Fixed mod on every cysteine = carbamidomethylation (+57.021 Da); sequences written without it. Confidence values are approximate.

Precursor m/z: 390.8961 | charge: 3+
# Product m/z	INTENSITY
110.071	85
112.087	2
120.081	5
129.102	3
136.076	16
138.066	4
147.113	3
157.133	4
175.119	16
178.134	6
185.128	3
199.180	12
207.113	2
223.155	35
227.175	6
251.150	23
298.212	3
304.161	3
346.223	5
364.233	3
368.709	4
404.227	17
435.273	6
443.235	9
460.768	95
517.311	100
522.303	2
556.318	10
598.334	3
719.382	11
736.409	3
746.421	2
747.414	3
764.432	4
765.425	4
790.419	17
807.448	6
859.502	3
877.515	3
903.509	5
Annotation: y1 = 175.119, y2 = 304.161, y5 = 736.409, y5++ = 368.709, y6 = 807.448, y6++ = 404.227, y7++ = 460.768, y8++ = 517.311, b2 = 251.150, b3 = 364.233, b4 = 435.273, b5 = 598.334, y3-NH3 = 443.235, y4-NH3 = 556.318, y5-NH3 = 719.382, y6-NH3 = 790.419, y7-NH3 = 903.509, b3-H2O = 346.223, a2 = 223.155, int. LA-CO = 157.133, int. LA = 185.128, int. LL-CO = 199.180, int. LL = 227.175, int. LLA = 298.212, imm(H) = 110.071, imm(R-NH3) = 112.087, imm(Y) = 136.076
First choice: HLLAYLRER
Est. probability: 0.99
Elemental formula: C53H87N17O13
Intensity explained: 92%
Bond coverage: 7 of 8
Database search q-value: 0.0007
Observed mass: 1169.666 Da
Residues whose order the peaks leave open: L6-R7

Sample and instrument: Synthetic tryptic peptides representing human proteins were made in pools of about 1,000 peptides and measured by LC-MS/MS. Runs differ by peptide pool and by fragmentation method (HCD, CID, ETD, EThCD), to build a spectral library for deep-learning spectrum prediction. Sample details: run type: standard; material: synthetic tryptic peptide pool. MS instrument: Orbitrap Fusion ETD | fragmentation: HCD. Sample: chemically synthesised peptides.